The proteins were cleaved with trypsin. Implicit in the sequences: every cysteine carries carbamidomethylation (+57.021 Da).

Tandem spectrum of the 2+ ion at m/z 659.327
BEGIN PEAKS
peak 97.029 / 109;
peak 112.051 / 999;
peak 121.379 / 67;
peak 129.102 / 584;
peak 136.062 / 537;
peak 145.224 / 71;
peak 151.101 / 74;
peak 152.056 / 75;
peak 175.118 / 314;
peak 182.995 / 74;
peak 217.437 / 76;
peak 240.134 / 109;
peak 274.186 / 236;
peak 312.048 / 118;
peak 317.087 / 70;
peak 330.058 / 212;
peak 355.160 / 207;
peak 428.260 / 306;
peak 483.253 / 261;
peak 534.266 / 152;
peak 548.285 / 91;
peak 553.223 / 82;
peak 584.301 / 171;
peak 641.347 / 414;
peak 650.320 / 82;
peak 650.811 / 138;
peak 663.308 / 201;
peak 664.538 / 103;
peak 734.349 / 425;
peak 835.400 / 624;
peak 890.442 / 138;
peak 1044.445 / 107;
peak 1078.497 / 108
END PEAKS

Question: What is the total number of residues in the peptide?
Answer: It has 11 residues.

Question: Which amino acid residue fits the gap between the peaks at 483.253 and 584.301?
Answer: The distance between the peaks is 101.048, which fits the residue mass of threonine (T), 101.048.

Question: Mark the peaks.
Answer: 175.118 [y1], 240.134 [b2], 274.186 [y2], 355.160 [b3], 483.253 [b4], 534.266 [y4], 584.301 [b5], 650.320 [parent-18^2], 650.811 [parent-17^2], 663.308 [y5], 734.349 [y6], 835.400 [y7]

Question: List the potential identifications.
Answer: [Gln->pyro-Glu]-QKDKTAEMEVR 99%